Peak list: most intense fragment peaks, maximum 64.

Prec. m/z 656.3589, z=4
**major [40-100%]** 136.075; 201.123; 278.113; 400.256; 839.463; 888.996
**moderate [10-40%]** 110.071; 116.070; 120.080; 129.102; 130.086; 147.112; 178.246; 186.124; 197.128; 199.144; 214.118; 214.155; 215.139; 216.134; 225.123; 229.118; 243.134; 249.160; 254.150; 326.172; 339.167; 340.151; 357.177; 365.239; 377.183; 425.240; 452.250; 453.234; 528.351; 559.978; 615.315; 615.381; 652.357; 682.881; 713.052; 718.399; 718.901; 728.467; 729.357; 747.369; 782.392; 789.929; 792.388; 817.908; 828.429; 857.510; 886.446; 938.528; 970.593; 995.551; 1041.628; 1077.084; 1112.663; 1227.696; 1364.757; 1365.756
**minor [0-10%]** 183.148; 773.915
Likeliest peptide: unknown

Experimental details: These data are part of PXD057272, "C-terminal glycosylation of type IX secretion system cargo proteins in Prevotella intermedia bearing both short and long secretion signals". Organism: Prevotella intermedia ATCC 25611 = DSM 20706. Recorded for this sample: strain: ATCC 25611; medium: brain-heart infusion and tryptic soy broth with hemin, vitamin K and cysteine; time: 24 h growth. The protein sample was treated with trypsin for digestion. MS instrument: Orbitrap Fusion Lumos.